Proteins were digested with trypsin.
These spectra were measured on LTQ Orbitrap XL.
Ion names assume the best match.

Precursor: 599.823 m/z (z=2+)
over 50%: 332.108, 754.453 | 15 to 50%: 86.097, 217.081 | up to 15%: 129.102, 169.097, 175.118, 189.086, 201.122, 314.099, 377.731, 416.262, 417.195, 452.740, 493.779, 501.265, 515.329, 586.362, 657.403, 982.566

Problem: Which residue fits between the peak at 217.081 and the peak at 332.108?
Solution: The residue mass of aspartate (D) is 115.027, which matches the gap of 115.027.

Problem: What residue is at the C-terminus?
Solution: R = arginine.

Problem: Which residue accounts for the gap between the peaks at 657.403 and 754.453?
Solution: A residue mass of 97.053, that of proline (P), matches the observed gap of 97.050.

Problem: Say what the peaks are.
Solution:
  175.118 y1 +R
  416.262 y4 +AGI
  515.329 y5 +V
  586.362 y6 +A
  657.403 y7 +A
  754.453 y8 +P
  377.731 y8++
  982.566 y10 +DL
  217.081 b2 +TD
  332.108 b3 +D
  314.099 b3-H2O
  189.086 a2
  169.097 internal PA
  86.097 L/I immonium

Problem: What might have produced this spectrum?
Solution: TDDLPAAVAGIR
Confidence in the match: confident
Also possible: none

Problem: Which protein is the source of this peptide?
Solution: Shikimate 5-dehydrogenase (PP_3768, Q88GF6), residues 45 to 56.